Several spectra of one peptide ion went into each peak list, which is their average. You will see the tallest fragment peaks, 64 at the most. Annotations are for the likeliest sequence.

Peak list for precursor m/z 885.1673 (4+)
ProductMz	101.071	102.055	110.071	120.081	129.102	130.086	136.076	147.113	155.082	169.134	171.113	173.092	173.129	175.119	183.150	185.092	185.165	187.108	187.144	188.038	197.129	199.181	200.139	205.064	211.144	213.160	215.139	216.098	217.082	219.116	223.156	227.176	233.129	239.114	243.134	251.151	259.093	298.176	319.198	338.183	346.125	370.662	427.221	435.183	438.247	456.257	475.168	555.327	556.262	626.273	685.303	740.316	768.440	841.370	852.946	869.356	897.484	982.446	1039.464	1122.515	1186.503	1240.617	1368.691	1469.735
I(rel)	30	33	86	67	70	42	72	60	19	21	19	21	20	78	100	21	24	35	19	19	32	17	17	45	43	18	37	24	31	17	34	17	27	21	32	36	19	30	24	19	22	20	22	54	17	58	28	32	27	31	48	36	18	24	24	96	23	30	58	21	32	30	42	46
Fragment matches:
y1: 147.113
y3: 319.198
y4: 456.257
y5: 555.327
y7: 768.440
y8: 897.484
y11: 1240.617
y13: 1469.735
b2: 251.151
b3: 338.183
b5: 626.273
b6: 740.316
b6(2+): 370.662
b7: 869.356
b7(2+): 435.183
b8: 982.446
b9: 1039.464
b10: 1186.503
y1-H2O: 129.102
y1-NH3: 130.086
y2-H2O: 200.139
y4-H2O: 438.247
b10-CH4SO: 1122.515
a2: 223.156
a7: 841.370
int(TA-H2O): 155.082
int(VP-CO): 169.134
int(IG): 171.113
int(TA): 173.092
int(PI-CO): 183.150
int(VP): 197.129
int(GM(+15.99)): 205.064
int(PI): 211.144
int(EI-CO): 215.139
int(SE): 217.082
int(HT): 239.114
int(EI): 243.134
int(EE): 259.093
int(PIS): 298.176
int(SEE): 346.125
int(PISE): 427.221
int(SEEE): 475.168
int(PISEE): 556.262
int(PISEEE): 685.303
Q immonium: 101.071
E immonium: 102.055
H immonium: 110.071
Top candidate: HISC(+57.02)QNEIGM(+15.99)VPISEEEVTQEDVENVVHTAK - 0.99
PTMs: carbamidomethylation on C4 and oxidation on M10 | Elemental formula: C147H237N41O56S2 | Monoisotopic mass: 3536.6399 Da | Cleavages seen: 16 of 30 | Stretches of unproven order: H1-I2, C4-Q5, V11-V18, T19-Q20, E21-V23, N25-V26, T29-A30

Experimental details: Species: Escherichia coli. Fragmentation | HCD.